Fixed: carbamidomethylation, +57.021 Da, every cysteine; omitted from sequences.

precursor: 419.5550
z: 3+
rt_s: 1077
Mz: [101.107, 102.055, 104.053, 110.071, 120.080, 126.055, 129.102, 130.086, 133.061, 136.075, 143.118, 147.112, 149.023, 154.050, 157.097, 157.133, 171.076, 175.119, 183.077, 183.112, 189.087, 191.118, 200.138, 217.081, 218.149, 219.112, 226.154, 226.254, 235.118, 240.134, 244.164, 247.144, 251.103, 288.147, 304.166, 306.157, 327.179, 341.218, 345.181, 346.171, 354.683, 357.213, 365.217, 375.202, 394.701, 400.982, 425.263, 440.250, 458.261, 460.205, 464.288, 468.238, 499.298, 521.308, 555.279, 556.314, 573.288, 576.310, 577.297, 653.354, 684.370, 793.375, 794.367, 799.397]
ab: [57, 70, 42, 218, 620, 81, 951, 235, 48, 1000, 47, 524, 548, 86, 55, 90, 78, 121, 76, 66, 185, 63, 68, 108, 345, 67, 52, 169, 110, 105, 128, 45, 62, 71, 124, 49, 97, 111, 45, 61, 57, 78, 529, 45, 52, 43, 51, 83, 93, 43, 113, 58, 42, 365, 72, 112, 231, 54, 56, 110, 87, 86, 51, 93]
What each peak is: 136.075 (immonium Y), 129.102 (y1-18), 120.080 (immonium F), 365.217 (y3), 147.112 (y1), 521.308 (y5), 218.149 (y2), 130.086 (y1-17), 573.288 (b5), 189.087 (a2), 304.166 (int. GVF), 464.288 (y4), 217.081 (b2), 799.397 (y7), 458.261 (b4), 684.370 (y6), 793.375 (b7), 440.250 (b4-18), 357.213 (int. KID), 555.279 (b5-18), 200.138 (y2-18), 219.112 (int. FA), 183.112 (y3^2+), 191.118 (int. FA-28), 101.107 (immonium K), 157.097 (int. GV), 576.310 (y10-18^2+), 247.144 (int. VF), 375.202 (int. GVFA)
What it could be:
#1 SQ[Deamidated]KIDYGVFAK	0.98
Precursor mass error: -1.3 ppm
Intensity explained: 67%
Bonds covered: 8 of 10
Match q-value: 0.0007
Stretches of unproven order: S1-Q2, K3-I4

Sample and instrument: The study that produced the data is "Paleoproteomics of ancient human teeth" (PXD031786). The material is from Homo sapiens. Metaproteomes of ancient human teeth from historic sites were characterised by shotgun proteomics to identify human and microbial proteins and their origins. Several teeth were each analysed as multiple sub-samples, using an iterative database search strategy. Recorded for this sample: material: ancient tooth. The protein sample was treated with trypsin for digestion. The data come from Orbitrap Exploris 480.